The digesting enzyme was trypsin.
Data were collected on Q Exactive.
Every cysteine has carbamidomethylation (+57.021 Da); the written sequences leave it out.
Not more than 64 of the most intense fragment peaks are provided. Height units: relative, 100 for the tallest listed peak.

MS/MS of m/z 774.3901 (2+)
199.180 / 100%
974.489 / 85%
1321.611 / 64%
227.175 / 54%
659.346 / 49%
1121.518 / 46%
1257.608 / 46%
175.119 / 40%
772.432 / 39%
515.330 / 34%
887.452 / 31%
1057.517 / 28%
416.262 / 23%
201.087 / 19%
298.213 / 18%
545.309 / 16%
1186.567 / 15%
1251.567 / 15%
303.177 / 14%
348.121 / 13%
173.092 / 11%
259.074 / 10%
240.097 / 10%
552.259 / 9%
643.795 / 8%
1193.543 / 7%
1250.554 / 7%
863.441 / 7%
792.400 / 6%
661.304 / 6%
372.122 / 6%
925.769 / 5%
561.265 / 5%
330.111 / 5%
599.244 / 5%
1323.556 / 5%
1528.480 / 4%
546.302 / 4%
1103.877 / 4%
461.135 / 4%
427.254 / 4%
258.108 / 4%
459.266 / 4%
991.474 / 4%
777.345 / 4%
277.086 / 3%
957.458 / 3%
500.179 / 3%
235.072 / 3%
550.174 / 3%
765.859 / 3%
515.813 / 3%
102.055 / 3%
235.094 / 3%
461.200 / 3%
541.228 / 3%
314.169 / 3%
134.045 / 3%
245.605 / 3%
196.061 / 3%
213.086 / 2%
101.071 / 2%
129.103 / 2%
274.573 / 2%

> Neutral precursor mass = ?
1546.766 Da, from (m/z − 1.00728) × 2.

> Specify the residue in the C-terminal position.
R (arginine).

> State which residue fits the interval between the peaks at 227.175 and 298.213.
The interval measures 71.038 and matches alanine (A), residue mass 71.037.

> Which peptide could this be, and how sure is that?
{"LIAEM[+15.9949]SDINELQR": "almost certain, 99%"}

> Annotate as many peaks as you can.
101.07 -> imm. Q, 102.06 -> imm. E, 173.09 -> internal-AE-CO, 175.12 -> y1, 199.18 -> a2, 201.09 -> internal-AE, 227.18 -> b2, 235.07 -> internal-M[+15.9949]S, 259.07 -> internal-EM[+15.9949]-H2O, 277.09 -> internal-EM[+15.9949], 298.21 -> b3, 303.18 -> y2, 314.17 -> internal-IAE, 330.11 -> internal-AEM[+15.9949]-H2O, 348.12 -> internal-AEM[+15.9949], 416.26 -> y3, 427.25 -> b4, 545.31 -> y4, 552.26 -> y9-H2O²⁺, 561.27 -> y9²⁺, 659.35 -> y5, 661.30 -> y11²⁺, 772.43 -> y6, 887.45 -> y7, 957.46 -> y8-NH3, 974.49 -> y8, 1121.52 -> y9, 1186.57 -> y10-CH4SO, 1250.55 -> y10, 1257.61 -> y11-CH4SO, 1321.61 -> y11

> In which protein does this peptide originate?
Uncharacterized protein, isoform B (Dmel\CG17450, Q8IRZ1), residues 280 to 292; it is shared, with other genes numbering 1.

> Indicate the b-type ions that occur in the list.
b2, b3 and b4.